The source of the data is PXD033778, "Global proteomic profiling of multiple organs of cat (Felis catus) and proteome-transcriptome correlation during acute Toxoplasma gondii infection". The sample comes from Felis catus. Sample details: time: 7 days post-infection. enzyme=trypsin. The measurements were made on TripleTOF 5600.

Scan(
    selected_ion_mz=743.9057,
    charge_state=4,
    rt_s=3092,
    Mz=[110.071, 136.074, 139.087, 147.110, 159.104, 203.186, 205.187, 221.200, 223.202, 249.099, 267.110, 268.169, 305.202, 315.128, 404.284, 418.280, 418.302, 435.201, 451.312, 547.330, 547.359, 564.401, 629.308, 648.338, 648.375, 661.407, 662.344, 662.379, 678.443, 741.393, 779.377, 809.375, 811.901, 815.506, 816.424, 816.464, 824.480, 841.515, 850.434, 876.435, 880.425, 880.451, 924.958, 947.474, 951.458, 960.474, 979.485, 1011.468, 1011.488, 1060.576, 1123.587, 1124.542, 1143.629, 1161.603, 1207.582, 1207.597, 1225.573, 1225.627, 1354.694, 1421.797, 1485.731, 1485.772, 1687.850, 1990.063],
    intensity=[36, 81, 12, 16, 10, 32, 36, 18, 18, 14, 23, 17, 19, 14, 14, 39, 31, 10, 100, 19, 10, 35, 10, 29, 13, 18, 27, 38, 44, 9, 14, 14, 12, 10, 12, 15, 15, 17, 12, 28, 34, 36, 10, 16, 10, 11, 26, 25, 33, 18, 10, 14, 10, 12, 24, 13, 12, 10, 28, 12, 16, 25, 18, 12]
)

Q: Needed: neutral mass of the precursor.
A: Multiplying (m/z − 1.00728) by 4 gives a neutral mass of 2971.594 Da.

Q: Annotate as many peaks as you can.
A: 451.31 = y1+; 564.40 = y2+; 678.44 = y3+; 841.52 = y4+; 418.30 = b1+; 547.33 = b2+; 662.38 = b3+; 880.45 = b5+; 1011.49 = b6+; 1124.54 = b7+; 1225.63 = b8+; 1485.77 = b10+; 811.90 = b11++; 876.44 = b12++; 924.96 = b13++; 960.47 = b14++; 661.41 = y3-NH3+; 824.48 = y4-NH3+; 947.47 = b6-CH4SO+; 1207.60 = b8-H2O+; 1354.69 = b9-H2O+; 951.46 = b14-H2O++; 249.10 = internal HE-H2O; 267.11 = internal HE; 435.20 = internal HEPA; 110.07 = Imm-H; 136.07 = Imm-Y

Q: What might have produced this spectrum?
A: (itraq8)-IEDM(ox)AMLTFLHEPAVLYNLK(itraq8)
Certainty: 95%

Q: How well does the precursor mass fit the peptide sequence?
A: The calculated m/z equals 743.9076; accordingly, the error equals -2.5 ppm.